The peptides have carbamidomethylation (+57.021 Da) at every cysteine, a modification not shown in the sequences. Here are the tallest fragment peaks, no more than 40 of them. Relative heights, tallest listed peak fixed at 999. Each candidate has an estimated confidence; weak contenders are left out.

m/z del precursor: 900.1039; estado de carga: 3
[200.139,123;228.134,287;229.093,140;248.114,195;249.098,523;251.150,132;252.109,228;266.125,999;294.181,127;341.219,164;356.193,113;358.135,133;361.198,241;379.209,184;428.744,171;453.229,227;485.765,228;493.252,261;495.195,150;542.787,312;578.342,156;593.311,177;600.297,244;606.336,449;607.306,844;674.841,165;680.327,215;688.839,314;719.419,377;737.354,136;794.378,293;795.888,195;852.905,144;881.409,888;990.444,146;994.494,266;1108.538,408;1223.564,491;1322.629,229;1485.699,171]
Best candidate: HQLNIIHNNEYVDNISGHFFMR
Confidence in the match: high, 99%
PTMs: none; Molecular formula: C120H176N36O34S; Precursor mass error: +1.0 ppm; Protein match: Formyltetrahydrofolate deformylase (purU, A0ABD4QR75); Position in protein: 27-48; Taxon: Vibrio anguillarum; Order taken from the database: H1-Q2, F20-R22
Fragment annotation: {"b2": 266.125, "y7": 881.409, "b10^2": 607.306, "b2-NH3": 249.098, "y10": 1223.564, "b5": 606.336, "y9": 1108.538, "b6": 719.419, "b11^2": 688.839, "b9^2": 542.787, "y6": 794.378, "internal LN": 228.134, "y8": 994.494, "b4": 493.252, "y4": 600.297, "b3-H2O": 361.198, "y11": 1322.629, "b8^2": 485.765, "internal HN": 252.109, "y3": 453.229, "b11-NH3^2": 680.327, "b2-H2O": 248.114, "b13^2": 795.888, "b3": 379.209, "b7^2": 428.744, "y12": 1485.699, "internal LNI": 341.219, "a5": 578.342, "internal HNNE": 495.195, "y16^2": 990.444, "b14^2": 852.905, "internal NN": 229.093, "y5": 737.354, "internal NNE": 358.135, "internal IH": 251.150, "internal LN-CO": 200.139, "internal QLN": 356.193}

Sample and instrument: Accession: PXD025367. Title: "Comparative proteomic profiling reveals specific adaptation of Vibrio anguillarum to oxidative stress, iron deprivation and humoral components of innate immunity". The sample material stems from Vibrio anguillarum. Enzyme used for proteolysis: trypsin. Recorded with HCD fragmentation (instrument: Q Exactive).